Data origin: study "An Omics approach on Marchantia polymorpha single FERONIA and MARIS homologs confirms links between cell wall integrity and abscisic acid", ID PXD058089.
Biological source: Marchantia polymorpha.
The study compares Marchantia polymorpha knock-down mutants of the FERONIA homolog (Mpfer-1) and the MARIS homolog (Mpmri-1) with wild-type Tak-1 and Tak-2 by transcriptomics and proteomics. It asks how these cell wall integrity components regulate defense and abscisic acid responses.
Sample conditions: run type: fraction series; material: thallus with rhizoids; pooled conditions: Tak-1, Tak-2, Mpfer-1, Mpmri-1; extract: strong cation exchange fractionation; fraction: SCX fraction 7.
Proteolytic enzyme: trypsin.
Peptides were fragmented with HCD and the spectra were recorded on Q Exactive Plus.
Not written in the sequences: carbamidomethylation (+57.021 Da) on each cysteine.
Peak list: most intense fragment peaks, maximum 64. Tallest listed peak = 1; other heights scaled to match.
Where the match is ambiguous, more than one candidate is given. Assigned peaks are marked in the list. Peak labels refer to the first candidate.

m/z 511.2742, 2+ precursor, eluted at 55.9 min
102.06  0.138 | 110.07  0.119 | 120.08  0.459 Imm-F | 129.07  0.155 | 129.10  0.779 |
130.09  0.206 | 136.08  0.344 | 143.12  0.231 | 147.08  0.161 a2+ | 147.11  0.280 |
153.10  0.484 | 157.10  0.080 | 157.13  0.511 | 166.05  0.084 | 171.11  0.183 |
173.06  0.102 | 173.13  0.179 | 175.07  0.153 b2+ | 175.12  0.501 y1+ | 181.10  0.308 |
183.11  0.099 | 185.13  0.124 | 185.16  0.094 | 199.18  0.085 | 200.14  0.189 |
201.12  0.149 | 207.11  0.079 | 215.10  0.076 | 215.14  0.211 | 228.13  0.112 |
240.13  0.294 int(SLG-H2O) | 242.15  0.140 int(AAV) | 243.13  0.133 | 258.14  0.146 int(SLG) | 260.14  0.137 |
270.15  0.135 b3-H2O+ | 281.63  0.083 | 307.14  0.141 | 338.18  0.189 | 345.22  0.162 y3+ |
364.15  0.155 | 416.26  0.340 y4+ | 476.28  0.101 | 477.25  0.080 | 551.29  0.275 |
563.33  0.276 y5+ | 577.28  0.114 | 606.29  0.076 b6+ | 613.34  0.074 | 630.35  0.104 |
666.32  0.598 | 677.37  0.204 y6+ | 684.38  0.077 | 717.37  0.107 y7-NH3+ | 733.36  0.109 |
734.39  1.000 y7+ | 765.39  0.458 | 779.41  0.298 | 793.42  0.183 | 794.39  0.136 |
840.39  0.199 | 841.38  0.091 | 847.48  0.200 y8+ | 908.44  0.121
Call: SSLGNFAAVR, 0.99
Chemical formula: C44H72N14O14
Mass error: -1.4 ppm
Intensity explained: 32%
Cleavages seen: 7 of 9
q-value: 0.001
Stretches of unproven order: A8-V9